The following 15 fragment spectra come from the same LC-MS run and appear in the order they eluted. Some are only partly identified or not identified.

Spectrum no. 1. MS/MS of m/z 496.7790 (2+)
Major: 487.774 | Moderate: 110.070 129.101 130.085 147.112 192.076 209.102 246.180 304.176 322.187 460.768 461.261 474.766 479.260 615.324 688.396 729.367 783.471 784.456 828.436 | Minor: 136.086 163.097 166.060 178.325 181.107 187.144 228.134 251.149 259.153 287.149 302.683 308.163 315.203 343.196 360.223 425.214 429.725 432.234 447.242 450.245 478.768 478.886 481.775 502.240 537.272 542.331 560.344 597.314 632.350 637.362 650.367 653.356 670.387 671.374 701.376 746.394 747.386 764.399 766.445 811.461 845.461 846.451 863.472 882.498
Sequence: AHLQ(-nh3)SLNVK 45%; AHLQSLN(-nh3)VK 25%
The peaks do not settle the modification site.
Peak identities (best match):
147.11,y1 +K
246.18,y2 +V
360.22,y3 +N
560.34,y5 +SL
671.37,y6 +Q(-nh3)
784.46,y7 +L
461.26,y8++ +H
209.10,b2 +AH
322.19,b3 +L
747.39,b7
846.45,b8 +V
129.10,y1-H2O
130.09,y1-NH3
343.20,y3-NH3
542.33,y5-H2O
653.36,y6-H2O
766.45,y7-H2O
304.18,b3-H2O
502.24,b5-H2O
615.32,b6-H2O
308.16,b6-H2O++
729.37,b7-H2O
828.44,b8-H2O
181.11,a2
487.77,prec-H2O++
228.13,internal-LN
251.15,internal-HL
110.07,immonium H

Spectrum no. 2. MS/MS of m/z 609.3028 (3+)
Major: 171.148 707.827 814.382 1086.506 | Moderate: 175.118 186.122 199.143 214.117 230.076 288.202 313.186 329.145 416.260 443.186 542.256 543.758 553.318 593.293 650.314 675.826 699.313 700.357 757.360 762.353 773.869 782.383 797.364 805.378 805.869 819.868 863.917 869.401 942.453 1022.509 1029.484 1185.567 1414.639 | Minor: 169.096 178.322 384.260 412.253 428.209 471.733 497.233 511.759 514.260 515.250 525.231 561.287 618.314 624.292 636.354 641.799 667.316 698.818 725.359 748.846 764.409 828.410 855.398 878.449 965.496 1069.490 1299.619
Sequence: VVNVDNVGSNQM(ox)HQIR 98%
Modified residues: oxidation on M12 | Molecular formula: C74H124N26O26S | Monoisotopic mass: 1824.8901 Da | Error: -1.9 ppm | Intensity explained: 90%
Peak identities:
175.12,y1 +R
288.20,y2 +I
416.26,y3 +Q
553.32,y4 +H
700.36,y5 +M(ox)
828.41,y6 +Q
942.45,y7 +N
471.73,y7++
1029.48,y8 +S
515.25,y8++
1086.51,y9 +G
543.76,y9++
1185.57,y10 +V
593.29,y10++
1299.62,y11 +N
650.31,y11++
1414.64,y12 +D
707.83,y12++
757.36,y13++ +V
814.38,y14++ +N
863.92,y15++ +V
199.14,b2 +VV
313.19,b3 +N
412.25,b4 +V
636.35,y5-CH4SO
764.41,y6-CH4SO
1022.51,y9-CH4SO
1069.49,y9-NH3
511.76,y9-CH4SO++
618.31,y11-CH4SO++
641.80,y11-NH3++
675.83,y12-CH4SO++
698.82,y12-H2O++
699.31,y12-NH3++
725.36,y13-CH4SO++
748.85,y13-NH3++
782.38,y14-CH4SO++
805.38,y14-H2O++
805.87,y14-NH3++
855.40,y15-NH3++
624.29,b6-NH3
171.15,a2
384.26,a4
186.12,internal-VN-CO
214.12,internal-VN
230.08,internal-DN
329.15,internal-NVD
443.19,internal-NVDN

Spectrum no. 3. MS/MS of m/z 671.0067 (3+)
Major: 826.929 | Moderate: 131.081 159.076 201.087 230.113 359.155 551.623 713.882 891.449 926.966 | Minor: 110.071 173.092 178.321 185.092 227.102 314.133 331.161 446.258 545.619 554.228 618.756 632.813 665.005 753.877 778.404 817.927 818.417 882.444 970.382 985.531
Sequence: SAAEPESPTRPATAAQGLEK 90%
Modified residues: none | Molecular formula: C84H139N25O32 | Monoisotopic mass: 2010.0018 Da | Error: -1.8 ppm | Intensity explained: 85% | Protein's organism: Rhodotorula toruloides
Peak identities:
446.26,y4
985.53,y10
713.88,y14++
778.40,y15++ +E
826.93,y16++ +P
891.45,y17++ +E
926.97,y18++ +A
159.08,b2 +SA
230.11,b3 +A
359.16,b4 +E
817.93,y16-H2O++
818.42,y16-NH3++
882.44,y17-H2O++
131.08,a2
331.16,a4
665.01,prec-H2O+++
173.09,internal-AT
185.09,internal-SP
201.09,internal-AE
227.10,internal-EP
314.13,internal-PES

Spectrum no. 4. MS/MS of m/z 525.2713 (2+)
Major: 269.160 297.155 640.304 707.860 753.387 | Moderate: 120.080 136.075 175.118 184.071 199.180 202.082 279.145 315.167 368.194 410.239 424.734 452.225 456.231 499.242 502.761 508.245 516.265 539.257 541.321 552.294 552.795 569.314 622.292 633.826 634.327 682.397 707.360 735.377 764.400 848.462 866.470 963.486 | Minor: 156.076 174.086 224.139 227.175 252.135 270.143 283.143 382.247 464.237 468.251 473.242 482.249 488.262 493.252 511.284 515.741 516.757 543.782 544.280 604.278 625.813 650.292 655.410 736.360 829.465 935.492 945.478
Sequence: NS(-h2o)IITSYNR 55%
Peak identities:
175.12,y1 +R
452.23,y3 +YN
539.26,y4 +S
640.30,y5 +T
753.39,y6 +I
866.47,y7 +I
935.49,y8 +S(-h2o)
468.25,y8++
184.07,b2 +NS(-h2o)
297.16,b3 +I
410.24,b4 +I
511.28,b5 +T
622.29,y5-H2O
735.38,y6-H2O
736.36,y6-NH3
368.19,y6-H2O++
848.46,y7-H2O
424.73,y7-H2O++
279.15,b3-H2O
156.08,a2
269.16,a3
382.25,a4
516.27,prec-H2O++
516.76,prec-NH3++
199.18,internal-II-CO
227.18,internal-II
136.08,immonium Y

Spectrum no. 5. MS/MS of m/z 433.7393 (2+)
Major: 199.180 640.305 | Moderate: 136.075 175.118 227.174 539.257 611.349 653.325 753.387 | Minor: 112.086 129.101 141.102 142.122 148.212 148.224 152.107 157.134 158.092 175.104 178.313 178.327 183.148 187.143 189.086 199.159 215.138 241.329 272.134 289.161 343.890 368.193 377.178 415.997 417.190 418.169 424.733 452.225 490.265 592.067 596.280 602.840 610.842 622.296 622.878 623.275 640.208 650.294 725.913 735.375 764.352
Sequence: IITSYNR 99%
Modified residues: none | Molecular formula: C38H63N11O12 | Monoisotopic mass: 865.4658 Da | Error: -2.0 ppm | Intensity explained: 79%
Peak identities:
175.12,y1 +R
289.16,y2 +N
452.23,y3 +Y
539.26,y4 +S
640.31,y5 +T
753.39,y6 +I
227.17,b2 +II
158.09,y1-NH3
272.13,y2-NH3
622.30,y5-H2O
623.28,y5-NH3
735.38,y6-H2O
368.19,y6-H2O++
199.18,a2
424.73,prec-H2O++
187.14,internal-IT-CO
189.09,internal-TS
215.14,internal-IT
112.09,immonium R-NH3
136.08,immonium Y

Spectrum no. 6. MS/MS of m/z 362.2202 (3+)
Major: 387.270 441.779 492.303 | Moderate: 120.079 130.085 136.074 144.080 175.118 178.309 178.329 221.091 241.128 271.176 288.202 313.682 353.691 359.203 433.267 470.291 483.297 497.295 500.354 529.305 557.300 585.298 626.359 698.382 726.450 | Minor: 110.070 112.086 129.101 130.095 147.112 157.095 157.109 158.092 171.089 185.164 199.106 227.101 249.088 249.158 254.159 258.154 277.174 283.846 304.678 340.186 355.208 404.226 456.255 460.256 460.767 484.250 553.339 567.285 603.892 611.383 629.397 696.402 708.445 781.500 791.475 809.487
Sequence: TTRPELVLR 99%
Modified residues: none | Molecular formula: C47H85N15O14 | Monoisotopic mass: 1083.6400 Da | Error: -1.2 ppm | Intensity explained: 67% | Protein's organism: Rhodotorula toruloides
Peak identities:
175.12,y1 +R
288.20,y2 +L
387.27,y3 +V
500.35,y4 +L
629.40,y5 +E
726.45,y6 +P
441.78,y7++ +R
492.30,y8++ +T
359.20,b3 +TTR
456.26,b4 +P
585.30,b5 +E
698.38,b6 +L
157.11,y1-H2O
158.09,y1-NH3
271.18,y2-NH3
611.38,y5-H2O
708.45,y6-H2O
433.27,y7-NH3++
483.30,y8-H2O++
567.29,b5-H2O
557.30,a5
199.11,internal-PE-CO
227.10,internal-PE
254.16,internal-RP
258.15,internal-TR
340.19,internal-PEL
355.21,internal-TRP
484.25,internal-TRPE
112.09,immonium R-NH3

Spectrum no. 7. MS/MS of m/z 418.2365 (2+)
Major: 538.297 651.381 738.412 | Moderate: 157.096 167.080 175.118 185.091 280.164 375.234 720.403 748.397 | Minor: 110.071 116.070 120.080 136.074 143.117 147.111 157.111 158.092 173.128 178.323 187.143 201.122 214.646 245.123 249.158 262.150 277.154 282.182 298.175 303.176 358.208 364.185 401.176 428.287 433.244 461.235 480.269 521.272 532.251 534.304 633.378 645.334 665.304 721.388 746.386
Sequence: PSLYISR 99%
Modified residues: none | Molecular formula: C38H62N10O11 | Monoisotopic mass: 834.4600 Da | Error: -1.8 ppm | Intensity explained: 88%
Peak identities:
175.12,y1 +R
262.15,y2 +S
375.23,y3 +I
538.30,y4 +Y
651.38,y5 +L
738.41,y6 +S
185.09,b2 +PS
298.18,b3 +L
461.24,b4 +Y
158.09,y1-NH3
245.12,y2-NH3
358.21,y3-NH3
521.27,y4-NH3
633.38,y5-H2O
720.40,y6-H2O
721.39,y6-NH3
167.08,b2-H2O
280.16,b3-H2O
157.10,a2
433.24,a4
173.13,internal-SL-CO
201.12,internal-SL
249.16,internal-LY-CO
277.15,internal-LY
364.19,internal-SLY
136.07,immonium Y

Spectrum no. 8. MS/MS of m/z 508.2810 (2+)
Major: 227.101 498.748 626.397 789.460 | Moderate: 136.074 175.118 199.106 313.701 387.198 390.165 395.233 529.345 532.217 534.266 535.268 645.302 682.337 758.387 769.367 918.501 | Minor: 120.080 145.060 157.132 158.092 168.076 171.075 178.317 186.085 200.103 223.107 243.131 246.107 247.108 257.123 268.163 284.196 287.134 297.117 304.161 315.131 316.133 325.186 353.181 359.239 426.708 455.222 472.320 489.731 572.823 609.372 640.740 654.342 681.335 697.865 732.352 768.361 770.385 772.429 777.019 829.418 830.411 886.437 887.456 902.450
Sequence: PEYPGIIAR 99%
Modified residues: none | Molecular formula: C47H74N12O13 | Monoisotopic mass: 1014.5498 Da | Error: -2.3 ppm | Intensity explained: 66% | Protein's organism: Rhodotorula toruloides
Peak identities:
175.12,y1 +R
359.24,y3 +IA
472.32,y4 +I
529.35,y5 +G
626.40,y6 +P
313.70,y6++
789.46,y7 +Y
395.23,y7++
918.50,y8 +E
227.10,b2 +PE
390.17,b3 +Y
158.09,y1-NH3
609.37,y6-NH3
772.43,y7-NH3
199.11,a2
268.16,internal-PGI
284.20,internal-GII
136.07,immonium Y

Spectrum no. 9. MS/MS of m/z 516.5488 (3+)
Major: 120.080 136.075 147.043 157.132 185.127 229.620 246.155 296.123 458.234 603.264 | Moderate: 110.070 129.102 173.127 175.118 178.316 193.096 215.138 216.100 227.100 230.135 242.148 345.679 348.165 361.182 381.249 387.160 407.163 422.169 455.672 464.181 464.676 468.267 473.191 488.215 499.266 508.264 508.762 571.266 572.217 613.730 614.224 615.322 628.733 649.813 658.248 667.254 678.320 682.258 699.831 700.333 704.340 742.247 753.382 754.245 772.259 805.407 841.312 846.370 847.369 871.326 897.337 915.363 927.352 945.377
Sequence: ALGYPESVGYPDAR, carrying an iron(III) ion in place of three protons (+52.911 Da) at an undetermined site 90%
Peak identities:
175.12,y1 +R
246.16,y2 +A
361.18,y3 +D
458.23,y4 +P
229.62,y4++
678.32,y6 +GY
572.22,y10++
682.26,y12++ +GY
185.13,b2 +AL
242.15,b3 +G
927.35,b9
157.13,a2
136.08,immonium Y

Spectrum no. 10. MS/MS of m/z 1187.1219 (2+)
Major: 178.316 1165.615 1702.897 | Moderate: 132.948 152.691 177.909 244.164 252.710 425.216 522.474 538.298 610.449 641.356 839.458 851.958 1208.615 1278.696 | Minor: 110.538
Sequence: SVQGEGLPAQQIPTQPTPASAAPK 90%
Modified residues: none | Molecular formula: C103H169N29O35 | Monoisotopic mass: 2372.2336 Da | Error: -1.8 ppm | Intensity explained: 68% | Protein's organism: Rhodotorula toruloides
Peak identities:
244.16,y2 +PK
641.36,y7
839.46,y9 +PT
1165.62,y12 +PTQ
1278.70,y13 +I
1702.90,y17
851.96,y17++
1208.62,b12
538.30,internal-PAQQI

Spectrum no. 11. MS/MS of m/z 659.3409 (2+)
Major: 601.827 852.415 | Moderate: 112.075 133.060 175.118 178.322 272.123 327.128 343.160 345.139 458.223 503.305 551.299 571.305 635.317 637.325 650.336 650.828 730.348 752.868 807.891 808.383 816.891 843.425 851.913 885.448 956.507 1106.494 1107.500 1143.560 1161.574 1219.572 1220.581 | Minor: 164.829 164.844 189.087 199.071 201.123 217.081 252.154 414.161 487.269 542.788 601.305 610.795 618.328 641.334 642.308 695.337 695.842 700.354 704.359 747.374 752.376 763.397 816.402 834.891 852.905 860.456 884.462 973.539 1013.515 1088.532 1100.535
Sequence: DTQLLEDATRR 99%
Modified residues: none | Molecular formula: C53H92N18O21 | Monoisotopic mass: 1316.6684 Da | Error: -0.9 ppm | Intensity explained: 55%
Peak identities:
175.12,y1 +R
503.31,y4 +ATR
618.33,y5 +D
747.37,y6 +E
860.46,y7 +L
973.54,y8 +L
487.27,y8++
551.30,y9++ +Q
601.83,y10++ +T
217.08,b2 +DT
345.14,b3 +Q
458.22,b4 +L
571.31,b5 +L
700.35,b6 +E
1143.56,b10
601.31,y5-NH3
730.35,y6-NH3
843.43,y7-NH3
956.51,y8-NH3
542.79,y9-NH3++
199.07,b2-H2O
327.13,b3-H2O
189.09,a2
650.34,prec-H2O++
650.83,prec-NH3++

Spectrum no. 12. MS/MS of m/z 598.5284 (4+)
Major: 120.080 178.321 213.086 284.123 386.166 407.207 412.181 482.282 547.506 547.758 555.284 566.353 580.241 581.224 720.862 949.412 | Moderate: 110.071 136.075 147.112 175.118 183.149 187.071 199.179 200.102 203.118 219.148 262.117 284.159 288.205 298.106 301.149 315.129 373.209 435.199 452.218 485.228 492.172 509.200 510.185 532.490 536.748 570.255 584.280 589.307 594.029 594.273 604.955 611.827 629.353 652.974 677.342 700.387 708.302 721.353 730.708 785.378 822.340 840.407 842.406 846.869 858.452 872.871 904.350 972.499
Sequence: GFTFS(-h2o)GENESMLHNSAAFGHLR 35%; GFTFSGE(-h2o)NESMLHNSAAFGHLR 30%; GFT(-h2o)FSGENESMLHNSAAFGHLR 25%
The peaks do not settle the modification site.
Peak identities (best match):
175.12,y1 +R
288.21,y2 +L
482.28,y4 +GH
629.35,y5 +F
700.39,y6 +A
858.45,y8 +SA
972.50,y9 +N
555.28,y10++ +H
611.83,y11++ +L
677.34,y12++ +M
720.86,y13++ +S
785.38,y14++ +E
842.41,y15++ +N
604.96,y16+++ +E
547.51,y20++++
708.30,b7
822.34,b8 +N
435.20,b4-H2O
872.87,b17-H2O++
594.03,prec-H2O++++
594.27,prec-NH3++++
110.07,immonium H
120.08,immonium F
547.76,y20++++ isotope

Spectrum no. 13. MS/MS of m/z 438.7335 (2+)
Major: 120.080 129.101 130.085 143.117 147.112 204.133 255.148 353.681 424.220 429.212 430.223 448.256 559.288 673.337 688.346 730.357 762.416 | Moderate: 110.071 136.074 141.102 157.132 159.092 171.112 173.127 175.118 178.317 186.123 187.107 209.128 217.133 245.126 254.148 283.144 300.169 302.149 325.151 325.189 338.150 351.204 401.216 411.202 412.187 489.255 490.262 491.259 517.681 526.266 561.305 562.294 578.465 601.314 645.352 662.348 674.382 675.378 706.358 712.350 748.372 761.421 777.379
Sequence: GLFE(-h2o)PFGK 90%
Modified residues: dehydration on E4 | Molecular formula: C44H61N9O10 | Monoisotopic mass: 875.4541 Da | Error: -1.9 ppm | Intensity explained: 68%
Peak identities:
147.11,y1 +K
204.13,y2 +G
351.20,y3 +F
448.26,y4 +P
559.29,y5 +E(-h2o)
706.36,y6 +F
353.68,y6++
171.11,b2 +GL
429.21,b4 +FE(-h2o)
526.27,b5 +P
673.34,b6 +F
730.36,b7 +G
129.10,y1-H2O
130.09,y1-NH3
186.12,y2-H2O
187.11,y2-NH3
688.35,y6-H2O
401.22,y7-H2O++
300.17,b3-H2O
411.20,b4-H2O
712.35,b7-H2O
143.12,a2
430.22,prec-NH3++
217.13,internal-PF-CO
245.13,internal-PF
302.15,internal-PFG
120.08,immonium F

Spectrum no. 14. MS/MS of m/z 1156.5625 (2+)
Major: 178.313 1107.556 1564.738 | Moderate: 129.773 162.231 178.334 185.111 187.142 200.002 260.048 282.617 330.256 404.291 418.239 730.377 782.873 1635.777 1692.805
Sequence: TLLEYGAPTGSDGPSFMAVSVGR 60%
Peak identities:
418.24,y4
1107.56,y11
1564.74,y16
782.87,y16++
1635.78,y17 +A
1692.81,y18 +G
730.38,b7-H2O
187.14,a2

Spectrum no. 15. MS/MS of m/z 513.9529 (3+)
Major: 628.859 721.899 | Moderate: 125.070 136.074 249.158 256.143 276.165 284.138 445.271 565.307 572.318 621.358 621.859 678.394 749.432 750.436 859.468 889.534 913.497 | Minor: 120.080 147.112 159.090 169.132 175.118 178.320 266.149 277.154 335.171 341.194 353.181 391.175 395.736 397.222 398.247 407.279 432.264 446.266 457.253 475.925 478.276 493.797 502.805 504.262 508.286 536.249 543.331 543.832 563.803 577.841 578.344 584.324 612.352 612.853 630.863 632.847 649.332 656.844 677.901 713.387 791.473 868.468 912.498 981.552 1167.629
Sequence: PWLQRPILMETR 99%
Modified residues: none | Molecular formula: C70H114N20O17S | Monoisotopic mass: 1538.8392 Da | Error: -1.5 ppm | Intensity explained: 60%
Peak identities:
175.12,y1 +R
276.17,y2 +T
536.25,y4 +ME
649.33,y5 +L
859.47,y7 +PI
508.29,y8++ +R
572.32,y9++ +Q
628.86,y10++ +L
721.90,y11++ +W
284.14,b2 +PW
397.22,b3 +L
341.19,b5++ +QR
446.27,b7++ +PI
502.81,b8++ +L
632.85,b10++ +ME
563.80,y9-NH3++
713.39,y11-NH3++
493.80,b8-H2O++
256.14,a2
398.25,internal-LQR
584.32,internal-WLQR
159.09,immonium W

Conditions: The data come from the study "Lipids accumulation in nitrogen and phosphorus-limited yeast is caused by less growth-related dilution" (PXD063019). The study covers Yarrowia lipolytica and Rhodotorula toruloides. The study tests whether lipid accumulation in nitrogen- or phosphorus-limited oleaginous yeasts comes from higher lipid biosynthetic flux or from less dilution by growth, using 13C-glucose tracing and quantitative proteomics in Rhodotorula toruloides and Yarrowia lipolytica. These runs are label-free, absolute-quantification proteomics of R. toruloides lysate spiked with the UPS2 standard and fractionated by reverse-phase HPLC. The sample: strain: IFO0880; material: cells; method: label-free data-dependent acquisition, Orbitrap Fusion Lumos. The proteins had been digested by trypsin. Fragmentation: HCD.